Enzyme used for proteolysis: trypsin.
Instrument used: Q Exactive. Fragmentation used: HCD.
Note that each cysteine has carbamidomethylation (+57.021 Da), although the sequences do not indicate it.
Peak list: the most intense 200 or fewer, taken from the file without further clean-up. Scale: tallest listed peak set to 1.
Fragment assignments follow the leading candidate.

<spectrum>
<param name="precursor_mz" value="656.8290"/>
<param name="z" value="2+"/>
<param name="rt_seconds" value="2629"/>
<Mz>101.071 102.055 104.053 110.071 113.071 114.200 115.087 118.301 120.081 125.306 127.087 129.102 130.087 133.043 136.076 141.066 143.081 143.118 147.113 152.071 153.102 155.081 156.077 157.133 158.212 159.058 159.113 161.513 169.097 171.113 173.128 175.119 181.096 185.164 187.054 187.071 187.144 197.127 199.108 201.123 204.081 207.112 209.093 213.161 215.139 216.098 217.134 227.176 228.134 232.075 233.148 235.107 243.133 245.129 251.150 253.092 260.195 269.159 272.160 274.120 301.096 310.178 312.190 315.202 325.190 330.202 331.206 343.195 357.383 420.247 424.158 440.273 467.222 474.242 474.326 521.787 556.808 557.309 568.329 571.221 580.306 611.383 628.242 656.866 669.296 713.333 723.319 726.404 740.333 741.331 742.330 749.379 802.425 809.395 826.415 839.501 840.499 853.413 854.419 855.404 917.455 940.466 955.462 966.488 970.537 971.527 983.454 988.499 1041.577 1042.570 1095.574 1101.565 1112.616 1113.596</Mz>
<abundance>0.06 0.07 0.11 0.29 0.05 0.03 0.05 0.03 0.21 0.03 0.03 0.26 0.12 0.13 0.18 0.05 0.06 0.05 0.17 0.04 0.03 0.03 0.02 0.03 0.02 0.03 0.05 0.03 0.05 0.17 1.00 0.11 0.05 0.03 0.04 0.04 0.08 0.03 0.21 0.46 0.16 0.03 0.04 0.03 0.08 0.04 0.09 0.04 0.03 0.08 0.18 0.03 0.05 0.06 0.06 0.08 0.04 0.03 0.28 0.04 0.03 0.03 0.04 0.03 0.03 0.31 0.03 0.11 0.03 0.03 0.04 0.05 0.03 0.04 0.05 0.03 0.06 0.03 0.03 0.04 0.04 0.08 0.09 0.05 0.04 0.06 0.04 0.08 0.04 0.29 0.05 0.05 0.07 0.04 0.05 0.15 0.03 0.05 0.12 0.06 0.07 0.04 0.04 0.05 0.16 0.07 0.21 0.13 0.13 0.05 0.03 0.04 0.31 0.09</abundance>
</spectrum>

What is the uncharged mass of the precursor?
Neutral mass: 1311.643 Da; formula: (m/z − 1.00728) × 2.

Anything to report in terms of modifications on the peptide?
No modification to report.

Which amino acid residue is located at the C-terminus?
Residue: leucine or isoleucine (L/I).

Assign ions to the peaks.
233.148 y2 +TL | 330.202 y3 +P | 253.092 b2 +HD | 424.158 b4 +GN | 571.221 b5 +F | 628.242 b6 +G | 741.331 b7 +L | 854.419 b8 +I | 983.454 b9 +E | 215.139 y2-18 | 312.190 y3-18 | 723.319 b7-18 | 713.333 a7 | 826.415 a8 | 955.462 a9 | 102.055 Imm-E | 110.071 Imm-H | 120.081 Imm-F | 331.206 y3+i | 742.330 b7+i

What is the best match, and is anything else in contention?
1. HDGNFGLIEPTL: 0.99

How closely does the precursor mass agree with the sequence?
Theoretical m/z 656.8302; mass error -1.9 ppm.